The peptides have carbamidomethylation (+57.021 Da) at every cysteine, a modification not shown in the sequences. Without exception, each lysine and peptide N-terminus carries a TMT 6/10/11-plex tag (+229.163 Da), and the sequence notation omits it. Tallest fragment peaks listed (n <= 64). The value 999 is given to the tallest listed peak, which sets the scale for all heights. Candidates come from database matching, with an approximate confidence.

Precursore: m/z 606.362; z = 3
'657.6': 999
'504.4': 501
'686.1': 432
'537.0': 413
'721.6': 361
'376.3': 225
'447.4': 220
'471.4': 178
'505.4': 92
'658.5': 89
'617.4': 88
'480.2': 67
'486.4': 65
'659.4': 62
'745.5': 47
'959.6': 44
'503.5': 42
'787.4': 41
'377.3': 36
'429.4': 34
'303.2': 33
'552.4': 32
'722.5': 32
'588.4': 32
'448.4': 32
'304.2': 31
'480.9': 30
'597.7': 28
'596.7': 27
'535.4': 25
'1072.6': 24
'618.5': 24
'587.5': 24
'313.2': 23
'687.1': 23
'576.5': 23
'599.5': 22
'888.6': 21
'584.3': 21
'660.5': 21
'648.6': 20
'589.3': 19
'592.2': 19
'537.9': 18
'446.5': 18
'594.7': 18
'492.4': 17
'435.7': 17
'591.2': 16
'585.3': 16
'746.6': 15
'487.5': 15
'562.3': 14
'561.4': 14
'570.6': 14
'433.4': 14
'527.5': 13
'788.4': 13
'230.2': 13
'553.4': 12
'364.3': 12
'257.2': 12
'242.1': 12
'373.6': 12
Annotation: 376.3 [y1 +K]; 447.4 [y2 +A]; 504.4 [y3 +G]; 617.4 [y4 +L]; 745.5 [y5 +Q]; 787.4 [b6]; 888.6 [b7 +T]; 959.6 [b8 +A]; 480.2 [b8²⁺]; 1072.6 [b9 +I]; 537.0 [b9²⁺]; 657.6 [b11²⁺ +QL]; 686.1 [b12²⁺ +G]; 721.6 [b13²⁺ +A]; 429.4 [y2-H2O]; 486.4 [y3-H2O]; 471.4 [b8-H2O²⁺]; 377.3 [y1 13C]; 448.4 [y2 13C]; 487.5 [y3-H2O 13C]; 505.4 [y3 13C]; 618.5 [y4 13C]; 746.6 [y5 13C]; 788.4 [b6 13C]
Best match: NMAAGLTAIQLGAK
Reliability: 99%
Modifications: only the fixed ones; Chemical formula: C74[13C]8H143N19[15N]2O22S; Calculated monoisotopic mass: 1816.0646 Da; Bond coverage: 8 of 13; Species: Synechococcus elongatus

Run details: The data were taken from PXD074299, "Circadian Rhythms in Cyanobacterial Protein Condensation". organism=Synechococcus elongatus PCC 7942 = FACHB-805. Sample conditions: strain: PCC 7942; time: dusk; extract: soluble supernatant fraction. The protease here was trypsin. The peptide ions were fragmented by CID; the mass spectrometer was Orbitrap Fusion Lumos. Low-resolution MS/MS; allow 0.5 m/z on fragment masses.